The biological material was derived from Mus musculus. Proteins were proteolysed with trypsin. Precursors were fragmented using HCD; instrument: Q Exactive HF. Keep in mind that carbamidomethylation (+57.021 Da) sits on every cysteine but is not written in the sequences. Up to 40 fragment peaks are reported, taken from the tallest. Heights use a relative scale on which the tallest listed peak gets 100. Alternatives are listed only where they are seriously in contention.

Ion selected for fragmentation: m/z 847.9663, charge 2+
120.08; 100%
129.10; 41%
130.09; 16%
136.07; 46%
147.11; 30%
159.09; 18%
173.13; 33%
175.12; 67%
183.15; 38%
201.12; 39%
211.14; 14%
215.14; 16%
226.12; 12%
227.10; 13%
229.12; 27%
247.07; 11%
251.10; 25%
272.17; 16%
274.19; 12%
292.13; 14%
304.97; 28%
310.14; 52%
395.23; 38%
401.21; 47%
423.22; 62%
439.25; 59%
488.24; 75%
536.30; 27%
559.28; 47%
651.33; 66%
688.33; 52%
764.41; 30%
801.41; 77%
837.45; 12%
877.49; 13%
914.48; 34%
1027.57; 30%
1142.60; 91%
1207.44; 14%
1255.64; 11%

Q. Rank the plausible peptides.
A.
1) QTPLIDLLLEASPER (0.99)

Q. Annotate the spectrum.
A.
175.12	y1
183.15	int. PL-CO
201.12	int. ID-CO
211.14	int. PL
227.10	int. PE
229.12	int. ID
310.14	b3-NH3
401.21	y3
423.22	b4-NH3
439.25	int. PLID
488.24	y4
536.30	b5-NH3
559.28	y5
651.33	b6-NH3
764.41	b7-NH3
801.41	y7
914.48	y8
1027.57	y9
1142.60	y10

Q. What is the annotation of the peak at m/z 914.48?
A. The peak at m/z 914.48 is assigned to y8, which represents the last 8 residues (LLEASPER), charge 1+.

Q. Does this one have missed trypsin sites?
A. Zero.